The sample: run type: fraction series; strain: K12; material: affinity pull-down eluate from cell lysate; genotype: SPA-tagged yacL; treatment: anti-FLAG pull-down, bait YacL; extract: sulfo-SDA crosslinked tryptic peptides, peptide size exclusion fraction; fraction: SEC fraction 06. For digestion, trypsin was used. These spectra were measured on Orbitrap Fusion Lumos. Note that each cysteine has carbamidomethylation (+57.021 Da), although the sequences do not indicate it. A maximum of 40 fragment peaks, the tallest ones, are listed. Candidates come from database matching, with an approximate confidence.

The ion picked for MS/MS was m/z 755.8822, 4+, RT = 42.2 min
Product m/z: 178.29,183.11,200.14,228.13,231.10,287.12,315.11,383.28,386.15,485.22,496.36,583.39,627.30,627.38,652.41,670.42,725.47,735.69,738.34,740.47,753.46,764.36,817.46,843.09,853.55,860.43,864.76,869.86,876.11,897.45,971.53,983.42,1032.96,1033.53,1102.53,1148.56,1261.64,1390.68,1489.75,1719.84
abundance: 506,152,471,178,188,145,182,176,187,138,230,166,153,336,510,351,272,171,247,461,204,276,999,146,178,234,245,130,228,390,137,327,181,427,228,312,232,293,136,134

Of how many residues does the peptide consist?
Its length is 27 residues.

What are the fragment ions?
627.30: y5, 764.36: y6 +H, 1033.53: y9 +GVL, 1148.56: y10 +D, 1261.64: y11 +I, 1390.68: y12 +E, 1489.75: y13 +V, 1719.84: y15 +TE, 860.43: y15^2, 1102.53: y20^2, 383.28: b3 +RIL, 496.36: b4 +L, 583.39: b5 +S, 670.42: b6 +S, 817.46: b7 +M[+15.9949], 971.53: b9 +PG, 652.41: b6-H2O, 753.46: b7-CH4SO, 231.10: internal TE, 315.11: internal PGC, 386.15: internal PGCA, 485.22: internal PGCAV

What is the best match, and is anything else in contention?
#1 RILLSSM[+15.9949]PGCAVTEVEIDGVLHEYSTK: 99%

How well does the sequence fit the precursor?
With a calculated m/z of 755.8821, the error comes to +0.1 ppm.

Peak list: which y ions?
y5, y6, y9, y10, y11, y12, y13, y15 and y20.